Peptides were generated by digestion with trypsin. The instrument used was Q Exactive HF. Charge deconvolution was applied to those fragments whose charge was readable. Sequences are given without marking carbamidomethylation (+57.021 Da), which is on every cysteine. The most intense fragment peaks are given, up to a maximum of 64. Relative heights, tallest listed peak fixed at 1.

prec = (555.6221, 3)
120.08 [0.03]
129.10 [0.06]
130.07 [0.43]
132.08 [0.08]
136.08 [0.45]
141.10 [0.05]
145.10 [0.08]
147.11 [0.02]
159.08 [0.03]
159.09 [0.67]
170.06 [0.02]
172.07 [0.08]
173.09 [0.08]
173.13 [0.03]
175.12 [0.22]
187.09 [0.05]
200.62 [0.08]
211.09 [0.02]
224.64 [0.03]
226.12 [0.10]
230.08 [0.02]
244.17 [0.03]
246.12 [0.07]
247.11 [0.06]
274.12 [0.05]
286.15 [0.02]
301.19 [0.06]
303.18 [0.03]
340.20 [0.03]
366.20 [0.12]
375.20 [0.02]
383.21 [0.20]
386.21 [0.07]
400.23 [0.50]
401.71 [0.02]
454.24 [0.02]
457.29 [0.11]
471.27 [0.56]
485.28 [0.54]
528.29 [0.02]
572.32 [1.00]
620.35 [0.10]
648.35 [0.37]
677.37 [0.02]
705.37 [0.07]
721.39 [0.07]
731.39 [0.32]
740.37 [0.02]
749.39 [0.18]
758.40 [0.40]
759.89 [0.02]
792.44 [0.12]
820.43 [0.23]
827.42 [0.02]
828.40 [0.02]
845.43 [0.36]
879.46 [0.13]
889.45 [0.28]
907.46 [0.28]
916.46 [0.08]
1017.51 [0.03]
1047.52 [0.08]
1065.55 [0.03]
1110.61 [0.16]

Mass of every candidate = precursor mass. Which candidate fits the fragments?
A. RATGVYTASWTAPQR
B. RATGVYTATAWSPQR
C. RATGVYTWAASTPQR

Answer: A, RATGVYTASWTAPQR.

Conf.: 99%
Fragment annotation:
y5: 572.32
immonium W: 159.09
y4: 471.27
b5: 485.28
y3: 400.23
immonium Y: 136.08
y6: 758.40
b6: 648.35
y7: 845.43
b7-H2O: 731.39
b9-H2O: 889.45
b9: 907.46
b8: 820.43
y1: 175.12
y3-NH3: 383.21
b7: 749.39
a8: 792.44
b7-H2O(2+): 366.20
a5: 457.29
a6: 620.35
PQ internal: 226.12
AT internal: 173.09
AT-CO internal: 145.10
y8: 916.46
y3(2+): 200.62
b4: 386.21
SW-CO internal: 246.12
SW internal: 274.12
y2: 303.18
y9: 1017.51
b9(2+): 454.24
b7(2+): 375.20
y7-H2O: 827.42
y2-NH3: 286.15
y7-NH3: 828.40
b8-H2O(2+): 401.71